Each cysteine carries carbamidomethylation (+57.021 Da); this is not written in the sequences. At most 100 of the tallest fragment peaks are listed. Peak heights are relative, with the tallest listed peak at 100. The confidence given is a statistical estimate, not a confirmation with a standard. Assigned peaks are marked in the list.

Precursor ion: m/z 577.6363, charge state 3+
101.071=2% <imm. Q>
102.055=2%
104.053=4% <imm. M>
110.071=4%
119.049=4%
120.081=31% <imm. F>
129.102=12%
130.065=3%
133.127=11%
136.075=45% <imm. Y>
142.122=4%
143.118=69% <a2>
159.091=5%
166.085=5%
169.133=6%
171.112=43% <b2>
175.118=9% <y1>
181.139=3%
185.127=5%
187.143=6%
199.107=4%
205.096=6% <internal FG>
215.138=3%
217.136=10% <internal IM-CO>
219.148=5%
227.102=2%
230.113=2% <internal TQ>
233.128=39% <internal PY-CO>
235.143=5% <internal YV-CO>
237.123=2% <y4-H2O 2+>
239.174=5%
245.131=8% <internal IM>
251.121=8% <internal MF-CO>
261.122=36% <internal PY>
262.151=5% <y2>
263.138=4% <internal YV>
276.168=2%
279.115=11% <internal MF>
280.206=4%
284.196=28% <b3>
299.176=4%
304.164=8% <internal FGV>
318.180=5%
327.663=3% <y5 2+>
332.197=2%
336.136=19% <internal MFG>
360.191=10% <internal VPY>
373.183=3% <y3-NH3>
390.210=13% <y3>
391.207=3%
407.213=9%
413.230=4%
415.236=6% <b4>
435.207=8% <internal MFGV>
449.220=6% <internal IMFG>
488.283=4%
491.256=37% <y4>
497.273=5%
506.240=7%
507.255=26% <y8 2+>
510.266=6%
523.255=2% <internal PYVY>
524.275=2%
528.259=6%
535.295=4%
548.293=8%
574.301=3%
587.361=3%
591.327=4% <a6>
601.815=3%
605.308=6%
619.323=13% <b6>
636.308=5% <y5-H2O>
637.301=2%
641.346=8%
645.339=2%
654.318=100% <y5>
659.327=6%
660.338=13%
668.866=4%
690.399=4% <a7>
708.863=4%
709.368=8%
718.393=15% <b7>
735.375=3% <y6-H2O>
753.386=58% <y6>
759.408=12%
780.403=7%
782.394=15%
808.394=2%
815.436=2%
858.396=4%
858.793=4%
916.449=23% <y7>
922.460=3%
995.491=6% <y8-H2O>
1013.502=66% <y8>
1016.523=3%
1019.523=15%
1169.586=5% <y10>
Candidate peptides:
1) AVIMFGVPYVYTQSR: 99%
Mods: none | Molecular formula: C81H123N19O21S | Mass error: +0.5 ppm | Bonds covered: 13 of 14 | Source protein: General transcription and DNA repair factor IIH helicase subunit XPD (ERCC2, P18074) | Position in protein: 617-631 | Observed mass: 1729.887 Da | Order not shown by the fragments: A1-V2

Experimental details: The sample was prepared from Homo sapiens. Sample conditions: extract: whole proteome; method: triplex SILAC (light/medium/heavy), basic reversed-phase fractionation, Q Exactive; silac mix: light lenalidomide 1 uM, medium lenalidomide 10 uM, heavy DMSO; fraction: 07. Proteolysis: trypsin. The method of fragmentation was HCD.